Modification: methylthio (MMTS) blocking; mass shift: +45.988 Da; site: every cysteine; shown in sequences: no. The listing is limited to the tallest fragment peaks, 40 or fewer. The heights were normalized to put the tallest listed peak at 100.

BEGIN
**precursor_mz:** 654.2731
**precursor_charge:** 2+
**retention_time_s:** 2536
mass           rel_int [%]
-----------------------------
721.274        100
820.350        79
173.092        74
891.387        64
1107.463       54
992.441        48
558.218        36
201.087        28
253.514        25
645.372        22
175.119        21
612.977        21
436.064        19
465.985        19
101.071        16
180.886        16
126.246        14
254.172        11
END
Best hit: AEDTAVYYCAR (prob. 99%)
PTMs: only the fixed ones; Elemental formula: C55H82N14O19S2; Matched intensity: 76%; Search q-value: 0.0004
Marked peaks: a2+ 173.092, y1+ 175.119, b2+ 201.087, y4+ 558.218, y5+ 721.274, y6+ 820.350, y7+ 891.387, y8+ 992.441, y9+ 1107.463

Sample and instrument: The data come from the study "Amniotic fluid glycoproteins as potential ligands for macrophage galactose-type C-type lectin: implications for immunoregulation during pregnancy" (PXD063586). Biological source: Homo sapiens. Experimental condition: material: amniotic fluid. Proteolysis: trypsin. Mass spectrometer used: Orbitrap Exploris 480.